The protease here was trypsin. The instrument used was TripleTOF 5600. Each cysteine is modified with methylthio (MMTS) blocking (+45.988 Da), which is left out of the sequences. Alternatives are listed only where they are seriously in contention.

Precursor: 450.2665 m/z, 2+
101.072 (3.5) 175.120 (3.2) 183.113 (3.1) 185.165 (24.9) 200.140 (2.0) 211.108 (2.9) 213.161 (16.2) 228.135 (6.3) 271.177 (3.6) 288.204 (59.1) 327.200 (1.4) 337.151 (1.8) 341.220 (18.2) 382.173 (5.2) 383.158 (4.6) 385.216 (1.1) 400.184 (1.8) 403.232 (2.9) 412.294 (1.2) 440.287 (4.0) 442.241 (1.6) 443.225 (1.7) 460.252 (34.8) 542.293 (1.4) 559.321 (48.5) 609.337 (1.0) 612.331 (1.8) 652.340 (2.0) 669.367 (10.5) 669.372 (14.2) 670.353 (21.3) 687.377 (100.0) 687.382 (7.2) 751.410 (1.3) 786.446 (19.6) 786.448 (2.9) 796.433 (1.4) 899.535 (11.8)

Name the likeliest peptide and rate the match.
IVQVGDLR
P(correct): 0.99

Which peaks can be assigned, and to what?
101.07 Q immonium, 175.12 y1, 185.17 a2, 200.14 internal VQ-CO, 213.16 b2, 228.14 internal VQ, 271.18 y2-NH3, 288.20 y2, 327.20 internal VQV, 341.22 b3, 385.22 y3-H2O, 400.18 internal QVGD, 403.23 y3, 412.29 a4, 440.29 b4, 442.24 y4-H2O, 443.23 y4-NH3, 460.25 y4, 542.29 y5-NH3, 559.32 y5, 612.33 b6, 669.37 y6-H2O, 670.35 y6-NH3, 687.38 y6, 786.45 y7, 899.54 precursor

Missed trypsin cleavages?
Missed cleavages: none.

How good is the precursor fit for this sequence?
The error is -5.7 ppm relative to the theoretical m/z of 450.2691.

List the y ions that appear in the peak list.
y1, y2, y3, y4, y5, y6 and y7.